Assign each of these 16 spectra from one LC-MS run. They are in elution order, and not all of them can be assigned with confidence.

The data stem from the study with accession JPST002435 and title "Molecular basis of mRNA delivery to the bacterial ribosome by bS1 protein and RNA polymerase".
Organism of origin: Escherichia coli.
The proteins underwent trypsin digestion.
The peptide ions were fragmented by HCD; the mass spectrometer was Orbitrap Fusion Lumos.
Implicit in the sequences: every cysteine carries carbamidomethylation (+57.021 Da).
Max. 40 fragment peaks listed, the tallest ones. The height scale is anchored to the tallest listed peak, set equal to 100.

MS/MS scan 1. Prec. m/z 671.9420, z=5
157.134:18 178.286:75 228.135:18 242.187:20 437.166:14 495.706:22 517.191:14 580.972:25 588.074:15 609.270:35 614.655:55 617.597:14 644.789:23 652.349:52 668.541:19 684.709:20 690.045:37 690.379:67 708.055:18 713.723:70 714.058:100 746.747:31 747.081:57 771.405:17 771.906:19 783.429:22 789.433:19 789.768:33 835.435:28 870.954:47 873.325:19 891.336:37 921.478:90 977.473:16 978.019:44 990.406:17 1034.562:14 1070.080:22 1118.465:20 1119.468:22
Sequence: none found
Neutral mass: 3354.674 Da

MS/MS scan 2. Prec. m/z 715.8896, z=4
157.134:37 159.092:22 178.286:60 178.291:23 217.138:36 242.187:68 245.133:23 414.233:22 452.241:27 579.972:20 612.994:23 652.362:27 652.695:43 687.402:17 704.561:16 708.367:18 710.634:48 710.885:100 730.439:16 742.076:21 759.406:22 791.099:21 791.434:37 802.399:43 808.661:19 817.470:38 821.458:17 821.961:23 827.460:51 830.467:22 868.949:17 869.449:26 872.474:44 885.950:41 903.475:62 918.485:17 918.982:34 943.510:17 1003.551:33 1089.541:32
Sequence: MIMLFTNSHTIRDVILFPAMRPQK picked at isotope +1 (about even, 55%)
Neutral mass: 2859.529 Da (M+1 peak)
Assignments: 827.460 -> y7+, 414.233 -> y7++, 742.076 -> y19+++, 791.099 -> y20+++, 872.474 -> y22+++, 245.133 -> b2+, 943.510 -> b16++, 217.138 -> a2+, 791.434 -> y20+++ 13C

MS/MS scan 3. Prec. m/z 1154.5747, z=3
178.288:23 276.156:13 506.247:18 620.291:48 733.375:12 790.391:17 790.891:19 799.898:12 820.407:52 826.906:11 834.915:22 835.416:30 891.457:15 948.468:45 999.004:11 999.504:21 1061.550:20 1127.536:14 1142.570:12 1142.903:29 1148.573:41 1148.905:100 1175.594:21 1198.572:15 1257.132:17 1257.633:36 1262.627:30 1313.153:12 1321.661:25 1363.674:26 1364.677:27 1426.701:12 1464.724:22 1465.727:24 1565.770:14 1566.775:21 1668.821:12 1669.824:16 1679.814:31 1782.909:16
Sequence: VEMFNHQGALANLTAAINTTTSNIQSLNTEEK picked at isotope +1 (highly likely, 90%)
Modified residues: none
Chemical formula: C146H238N42O53S
Bonds covered: 16 of 31
Neutral mass: 3460.702 Da (M+1 peak)
Assignments: 276.156 -> y2+, 506.247 -> y4+, 620.291 -> y5+, 733.375 -> y6+, 820.407 -> y7+, 948.468 -> y8+, 1061.550 -> y9+, 1175.594 -> y10+, 1262.627 -> y11+, 1363.674 -> y12+, 1464.724 -> y13+, 1565.770 -> y14+, 1679.814 -> y15+, 1127.536 -> b10+, 1198.572 -> b11+, 1668.821 -> b16+, 834.915 -> b16++, 891.457 -> b17++, 999.004 -> b19++, 1257.132 -> b24++, 1364.677 -> b26++, 790.391 -> b15-H2O++, 1148.573 -> precursor-NH3+++, 790.891 -> b15-H2O++ 13C, 835.416 -> b16++ 13C, 999.504 -> b19++ 13C, 1148.905 -> precursor-NH3+++ 13C, 1257.633 -> b24++ 13C, 1465.727 -> y13+ 13C, 1566.775 -> y14+ 13C, 1669.824 -> b16+ 13C

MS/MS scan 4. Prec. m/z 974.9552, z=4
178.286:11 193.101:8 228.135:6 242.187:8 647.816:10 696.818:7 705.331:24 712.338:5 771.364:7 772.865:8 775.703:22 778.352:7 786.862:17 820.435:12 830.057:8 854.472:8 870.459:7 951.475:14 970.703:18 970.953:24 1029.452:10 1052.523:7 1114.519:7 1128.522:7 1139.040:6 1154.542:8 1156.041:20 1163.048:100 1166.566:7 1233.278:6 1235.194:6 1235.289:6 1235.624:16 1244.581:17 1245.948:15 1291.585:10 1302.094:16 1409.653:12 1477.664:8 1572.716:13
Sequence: INELAHAAMTNQDYPTFNFLQWYVSEQHE(me)EEK (less likely, 10%) or INELAHAAMTNQDYPTFNFLQWYVSE(me)QHEEEK (less likely, 10%) or INELAHAAMTNQDYPTFNFLQWYVSEQHEE(me)EK (less likely, 10%) or INELAHAAMTNQDYPTFNFLQWYVSEQHEEE(me)K (less likely, 10%)
The doubt is over which residue is modified.
Neutral mass: 3895.792 Da
Assignments (top candidate): 1029.452 -> y8+, 1128.522 -> y9+, 1291.585 -> y10+, 1477.664 -> y11+, 1114.519 -> y17++, 1163.048 -> y18++, 775.703 -> y18+++, 1244.581 -> y19++, 830.057 -> y19+++, 1302.094 -> y20++, 228.135 -> b2+, 820.435 -> b8+, 951.475 -> b9+, 1052.523 -> b10+, 1166.566 -> b11+, 647.816 -> b12++, 1409.653 -> b13+, 705.331 -> b13++, 1572.716 -> b14+, 786.862 -> b14++, 1154.542 -> y18-NH3++, 696.818 -> b13-NH3++, 778.352 -> b14-NH3++, 970.703 -> precursor-NH3++++, 970.953 -> precursor-NH3++++ 13C

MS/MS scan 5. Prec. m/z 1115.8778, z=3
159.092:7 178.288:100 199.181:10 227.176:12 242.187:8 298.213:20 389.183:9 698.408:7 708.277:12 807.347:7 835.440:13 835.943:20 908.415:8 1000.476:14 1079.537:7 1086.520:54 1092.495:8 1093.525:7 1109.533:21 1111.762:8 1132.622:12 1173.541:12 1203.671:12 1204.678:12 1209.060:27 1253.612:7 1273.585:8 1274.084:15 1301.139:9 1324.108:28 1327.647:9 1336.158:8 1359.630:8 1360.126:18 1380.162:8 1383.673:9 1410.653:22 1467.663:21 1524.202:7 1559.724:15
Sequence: ILAIDTATEACSVALWNDGTVNAHFELCPR picked at isotope +1 (highly likely, 90%)
Modified residues: only the fixed ones
Chemical formula: C145H226N40O47S2
Bonds covered: 12 of 29
Neutral mass: 3344.612 Da (M+1 peak)
Assignments: 908.415 -> y15++, 1000.476 -> y17++, 1093.525 -> y19++, 1173.541 -> y20++, 1209.060 -> y21++, 1273.585 -> y22++, 1324.108 -> y23++, 1359.630 -> y24++, 1467.663 -> y26++, 1524.202 -> y27++, 1559.724 -> y28++, 227.176 -> b2+, 298.213 -> b3+, 698.408 -> b7+, 1336.158 -> b25++, 1327.647 -> b13-H2O+, 1253.612 -> b24-H2O++, 199.181 -> a2+, 1109.533 -> precursor-H2O+++, 159.092 -> imm W, 1274.084 -> y22++ 13C, 1360.126 -> y24++ 13C

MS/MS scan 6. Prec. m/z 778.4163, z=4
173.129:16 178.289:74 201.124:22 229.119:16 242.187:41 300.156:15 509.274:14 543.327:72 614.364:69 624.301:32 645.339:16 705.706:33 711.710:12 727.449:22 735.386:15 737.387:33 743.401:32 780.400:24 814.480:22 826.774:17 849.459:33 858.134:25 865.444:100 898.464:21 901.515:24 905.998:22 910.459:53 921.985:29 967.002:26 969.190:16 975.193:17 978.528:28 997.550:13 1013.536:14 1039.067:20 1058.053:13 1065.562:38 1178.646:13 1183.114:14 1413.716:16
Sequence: EVALGENGIIEGAKPGTVLIDMSSIAPLASR picked at isotope +2 (more likely than not, 70%) or EVALGEN(deam)GIIEGAKPGTVLIDMSSIAPLASR picked at isotope +1 (less likely, 20%)
A deamidated peptide is hard to tell from a heavier isotope of the unmodified one.
Neutral mass: 3109.636 Da (M+2 peak)
Assignments (top candidate): 543.327 -> y5+, 614.364 -> y6+, 727.449 -> y7+, 814.480 -> y8+, 901.515 -> y9+, 229.119 -> b2+, 300.156 -> b3+, 1039.067 -> b21++, 865.444 -> b9-H2O+, 978.528 -> b10-H2O+, 1183.114 -> b24-NH3++, 201.124 -> a2+

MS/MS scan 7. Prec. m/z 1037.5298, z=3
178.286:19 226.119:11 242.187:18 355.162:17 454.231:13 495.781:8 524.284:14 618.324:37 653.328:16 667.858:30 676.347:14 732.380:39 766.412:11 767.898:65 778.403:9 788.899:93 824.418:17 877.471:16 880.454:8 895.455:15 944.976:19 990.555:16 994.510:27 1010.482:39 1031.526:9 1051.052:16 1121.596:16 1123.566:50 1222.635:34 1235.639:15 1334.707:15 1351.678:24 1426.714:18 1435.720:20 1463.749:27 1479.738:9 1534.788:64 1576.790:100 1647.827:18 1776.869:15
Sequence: LHK(fo)AHYVLMNVEAPQEVIDELETTFR (about even, 55%) or (fo)-LHKAHYVLMNVEAPQEVIDELETTFR (less likely, 25%)
The doubt is over which residue is modified.
Neutral mass: 3109.568 Da
Assignments (top candidate): 524.284 -> y4+, 653.328 -> y5+, 766.412 -> y6+, 895.455 -> y7+, 1010.482 -> y8+, 1123.566 -> y9+, 1222.635 -> y10+, 1351.678 -> y11+, 676.347 -> y11++, 1479.738 -> y12+, 1576.790 -> y13+, 788.899 -> y13++, 1647.827 -> y14+, 824.418 -> y14++, 1776.869 -> y15+, 778.403 -> b6+, 877.471 -> b7+, 990.555 -> b8+, 495.781 -> b8++, 1121.596 -> b9+, 1235.639 -> b10+, 618.324 -> b10++, 1334.707 -> b11+, 667.858 -> b11++, 1463.749 -> b12+, 732.380 -> b12++, 1534.788 -> b13+, 767.898 -> b13++, 880.454 -> b15++, 944.976 -> b16++, 994.510 -> b17++, 1051.052 -> b18++, 1031.526 -> precursor-H2O+++, 226.119 -> PQ internal, 355.162 -> PQE internal, 454.231 -> PQEV internal

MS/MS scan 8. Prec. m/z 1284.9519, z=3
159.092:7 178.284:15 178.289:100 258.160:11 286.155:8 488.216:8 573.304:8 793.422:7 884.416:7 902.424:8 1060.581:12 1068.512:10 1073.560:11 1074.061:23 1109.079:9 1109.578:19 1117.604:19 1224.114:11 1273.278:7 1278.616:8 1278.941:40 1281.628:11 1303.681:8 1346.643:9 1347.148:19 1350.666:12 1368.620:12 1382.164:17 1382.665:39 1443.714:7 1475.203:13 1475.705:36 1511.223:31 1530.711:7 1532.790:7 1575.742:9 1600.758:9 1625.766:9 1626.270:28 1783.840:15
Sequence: WVDSITEAWAMDN(deam)DAPKPYQAGTWGPVASVAM(ox)ITR picked at isotope +1 (more likely than not, 65%) or WVDSITEAWAMDNDAPKPYQ(deam)AGTWGPVASVAM(ox)ITR picked at isotope +1 (less likely, 10%) or WVDSITEAWAMDNDAPKPYQAGTWGPVASVAM(ox)ITR picked at isotope +2 (less likely, 10%)
A deamidated peptide is hard to tell from a heavier isotope of the unmodified one.
Neutral mass: 3851.834 Da (M+1 peak)
Assignments (top candidate): 793.422 -> y7+, 1060.581 -> y10+, 1117.604 -> y11+, 1303.681 -> y12+, 1532.790 -> y15+, 1073.560 -> y20++, 1109.079 -> y21++, 1224.114 -> y23++, 1281.628 -> y24++, 1347.148 -> y25++, 1382.665 -> y26++, 1475.705 -> y27++, 1511.223 -> y28++, 1575.742 -> y29++, 1626.270 -> y30++, 1783.840 -> y33++, 286.155 -> b2+, 488.216 -> b4+, 902.424 -> b8+, 1350.666 -> y26-CH4SO++, 884.416 -> b8-H2O+, 258.160 -> a2+, 1278.616 -> precursor-H2O+++, 1278.941 -> precursor-NH3+++, 159.092 -> imm W, 1074.061 -> y20++ 13C, 1109.578 -> y21++ 13C

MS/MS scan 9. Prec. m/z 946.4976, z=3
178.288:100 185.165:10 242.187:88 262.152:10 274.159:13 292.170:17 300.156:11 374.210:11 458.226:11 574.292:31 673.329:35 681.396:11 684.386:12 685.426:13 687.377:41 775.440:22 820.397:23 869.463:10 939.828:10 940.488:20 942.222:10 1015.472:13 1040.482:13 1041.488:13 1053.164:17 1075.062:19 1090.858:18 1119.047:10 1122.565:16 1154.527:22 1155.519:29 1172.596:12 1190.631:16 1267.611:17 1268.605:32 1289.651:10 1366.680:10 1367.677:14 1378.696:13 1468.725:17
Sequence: IIM(ox)AEIPSLLGNVTVIN(deam)GYFPQGESR picked at isotope +2 (more likely than not, 80%) or IIM(ox)AEIPSLLGN(deam)VTVINGYFPQGESR picked at isotope +2 (less likely, 5%)
Neutral mass: 2836.471 Da (M+2 peak)
Assignments (top candidate): 262.152 -> y2+, 673.329 -> y6+, 820.397 -> y7+, 1040.482 -> y9+, 1155.519 -> y10+, 1268.605 -> y11+, 1367.677 -> y12+, 1468.725 -> y13+, 1075.062 -> y20++, 374.210 -> b3+, 574.292 -> b5+, 687.377 -> b6+, 939.828 -> precursor-H2O+++, 1041.488 -> y9+ 13C

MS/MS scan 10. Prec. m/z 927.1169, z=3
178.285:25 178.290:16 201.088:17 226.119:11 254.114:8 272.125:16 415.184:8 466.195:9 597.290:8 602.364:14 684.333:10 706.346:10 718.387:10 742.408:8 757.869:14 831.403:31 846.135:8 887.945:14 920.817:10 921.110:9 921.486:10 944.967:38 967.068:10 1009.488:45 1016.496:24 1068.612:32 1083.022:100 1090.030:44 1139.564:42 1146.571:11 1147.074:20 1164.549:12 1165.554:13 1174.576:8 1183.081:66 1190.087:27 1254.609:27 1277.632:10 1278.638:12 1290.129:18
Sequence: EAAE(me)SLFENLFFSEDRYDLSAVGR (highly likely, 90%)
Modified residues: methylation on E4
Chemical formula: C124H183N31O42
Bonds covered: 12 of 23
Neutral mass: 2778.329 Da
Assignments: 602.364 -> y6+, 684.333 -> y12++, 757.869 -> y13++, 831.403 -> y14++, 887.945 -> y15++, 944.967 -> y16++, 1009.488 -> y17++, 1083.022 -> y18++, 1139.564 -> y19++, 1183.081 -> y20++, 1254.609 -> y21++, 1290.129 -> y22++, 201.088 -> b2+, 272.125 -> b3+, 415.184 -> b4+, 1174.576 -> y20-NH3++, 254.114 -> b3-H2O+, 597.290 -> b6-H2O+, 921.110 -> precursor-H2O+++

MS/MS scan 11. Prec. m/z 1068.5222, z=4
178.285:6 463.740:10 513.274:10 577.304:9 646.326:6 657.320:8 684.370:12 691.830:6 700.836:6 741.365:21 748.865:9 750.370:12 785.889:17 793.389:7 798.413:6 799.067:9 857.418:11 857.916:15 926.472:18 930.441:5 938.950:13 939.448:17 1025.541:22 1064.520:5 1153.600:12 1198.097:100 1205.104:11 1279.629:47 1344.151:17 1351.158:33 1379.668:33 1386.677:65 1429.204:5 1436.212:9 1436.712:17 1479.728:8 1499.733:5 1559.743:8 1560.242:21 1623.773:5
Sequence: RIEDGINQVQCSVAE(me)YPEAITYLLEQYDRVEAEEAR (about even, 40%)
Neutral mass: 4270.060 Da
Assignments: 1198.097 -> y20++, 799.067 -> y20+++, 1279.629 -> y21++, 1351.158 -> y22++, 1386.677 -> y23++, 1436.212 -> y24++, 1479.728 -> y25++, 1559.743 -> y26++, 1623.773 -> y27++, 684.370 -> b6+, 798.413 -> b7+, 926.472 -> b8+, 463.740 -> b8++, 1025.541 -> b9+, 513.274 -> b9++, 1153.600 -> b10+, 577.304 -> b10++, 657.320 -> b11++, 700.836 -> b12++, 1499.733 -> b13+, 750.370 -> b13++, 785.889 -> b14++, 857.418 -> b15++, 938.950 -> b16++, 691.830 -> b12-H2O++, 741.365 -> b13-H2O++, 930.441 -> b16-NH3++, 857.916 -> b15++ 13C, 939.448 -> b16++ 13C, 1436.712 -> y24++ 13C, 1560.242 -> y26++ 13C

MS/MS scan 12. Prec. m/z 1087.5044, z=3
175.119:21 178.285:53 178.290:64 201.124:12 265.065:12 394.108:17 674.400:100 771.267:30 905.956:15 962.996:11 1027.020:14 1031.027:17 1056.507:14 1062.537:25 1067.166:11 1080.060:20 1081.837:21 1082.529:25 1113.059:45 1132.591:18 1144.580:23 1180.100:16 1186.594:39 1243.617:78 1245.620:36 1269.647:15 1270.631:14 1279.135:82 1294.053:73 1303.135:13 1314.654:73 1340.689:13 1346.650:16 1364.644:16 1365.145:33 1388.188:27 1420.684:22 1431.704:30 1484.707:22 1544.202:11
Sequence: M(ox)YE(-h2o)FSDMAEVESTLEQLANREDGPFVVR (less likely, 35%)
Neutral mass: 3259.491 Da
Assignments: 175.119 -> y1+, 674.400 -> y6+, 1080.060 -> y19++, 1144.580 -> y20++, 1180.100 -> y21++, 1245.620 -> y22++, 1303.135 -> y23++, 1346.650 -> y24++, 771.267 -> b6+, 1294.053 -> b22++

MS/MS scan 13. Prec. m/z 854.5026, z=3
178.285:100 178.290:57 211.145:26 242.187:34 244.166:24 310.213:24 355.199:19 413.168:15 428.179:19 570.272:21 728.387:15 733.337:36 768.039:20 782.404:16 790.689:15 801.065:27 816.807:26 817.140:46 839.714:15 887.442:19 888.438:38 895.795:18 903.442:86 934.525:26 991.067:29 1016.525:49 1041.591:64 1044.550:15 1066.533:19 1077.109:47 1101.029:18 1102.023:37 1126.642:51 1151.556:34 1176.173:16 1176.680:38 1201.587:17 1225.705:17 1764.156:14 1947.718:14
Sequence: LPVVATLNELSE(me)EALIQILKEPK (less likely, 10%) or LPVVATLNELSEE(me)ALIQILKEPK (less likely, 10%) or LPVVATLNE(me)LSEEALIQILKEPK (less likely, 10%)
The doubt is over which residue is modified.
Neutral mass: 2560.486 Da
Assignments (top candidate): 244.166 -> y2+, 934.525 -> y16++, 991.067 -> y17++, 1041.591 -> y18++, 1077.109 -> y19++, 1126.642 -> y20++, 1176.173 -> y21++, 816.807 -> y22+++, 211.145 -> b2+, 310.213 -> b3+, 355.199 -> y3-H2O+, 817.140 -> y22+++ 13C, 1176.680 -> y21++ 13C

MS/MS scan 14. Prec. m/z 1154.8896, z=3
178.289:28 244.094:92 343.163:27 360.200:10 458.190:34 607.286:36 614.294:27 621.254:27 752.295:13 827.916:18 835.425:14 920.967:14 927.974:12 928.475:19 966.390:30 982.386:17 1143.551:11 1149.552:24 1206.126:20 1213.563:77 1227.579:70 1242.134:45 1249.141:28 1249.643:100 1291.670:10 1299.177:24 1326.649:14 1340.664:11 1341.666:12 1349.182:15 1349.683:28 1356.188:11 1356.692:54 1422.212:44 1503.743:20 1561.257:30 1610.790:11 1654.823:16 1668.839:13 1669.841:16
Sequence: unknown
Neutral mass: 3461.647 Da

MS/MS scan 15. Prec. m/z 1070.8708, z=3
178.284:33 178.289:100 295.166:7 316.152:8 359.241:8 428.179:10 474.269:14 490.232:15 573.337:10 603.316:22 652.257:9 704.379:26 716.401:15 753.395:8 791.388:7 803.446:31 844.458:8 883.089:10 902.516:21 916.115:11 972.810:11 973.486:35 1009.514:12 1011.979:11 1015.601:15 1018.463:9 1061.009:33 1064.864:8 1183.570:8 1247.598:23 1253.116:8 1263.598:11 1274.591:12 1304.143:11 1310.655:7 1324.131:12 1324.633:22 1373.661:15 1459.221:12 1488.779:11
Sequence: GGDIFIIQSTCAPTNDNLM(ox)ELVVMVDALR picked at isotope +2 (highly likely, 85%)
Modified residues: oxidation on M19
Chemical formula: C137H226N36O46S3
Bonds covered: 12 of 28
Neutral mass: 3209.591 Da (M+2 peak)
Assignments: 359.241 -> y3+, 474.269 -> y4+, 573.337 -> y5+, 704.379 -> y6+, 803.446 -> y7+, 902.516 -> y8+, 1015.601 -> y9+, 973.486 -> y17++, 490.232 -> b5+, 603.316 -> b6+, 716.401 -> b7+, 844.458 -> b8+, 1263.598 -> b12+, 428.179 -> PTND internal

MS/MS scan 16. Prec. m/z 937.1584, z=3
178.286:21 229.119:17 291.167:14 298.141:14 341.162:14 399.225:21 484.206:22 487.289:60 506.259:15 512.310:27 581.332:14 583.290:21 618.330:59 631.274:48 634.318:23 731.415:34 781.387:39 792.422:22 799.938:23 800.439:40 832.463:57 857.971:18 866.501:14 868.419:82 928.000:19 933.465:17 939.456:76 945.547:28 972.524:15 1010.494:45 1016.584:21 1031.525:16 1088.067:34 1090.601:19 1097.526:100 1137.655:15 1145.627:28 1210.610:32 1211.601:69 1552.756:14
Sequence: GEPAEFPVN(deam)GVIPGWIEALTLMPVGSK (less likely, 15%) or GEPAEFPVNGVIPGWIEALTLMPVGSK picked at isotope +1 (less likely, 15%)
A deamidated peptide is hard to tell from a heavier isotope of the unmodified one.
Neutral mass: 2808.453 Da
Assignments (top candidate): 291.167 -> y3+, 487.289 -> y5+, 618.330 -> y6+, 731.415 -> y7+, 832.463 -> y8+, 945.547 -> y9+, 1016.584 -> y10+, 1145.627 -> y11+, 799.938 -> y15++, 484.206 -> b5+, 631.274 -> b6+, 1211.601 -> b12+, 298.141 -> EPA internal, 341.162 -> PGW internal, 581.332 -> PVN(deam)GVI internal, 583.290 -> PGWIE internal, 800.439 -> y15++ 13C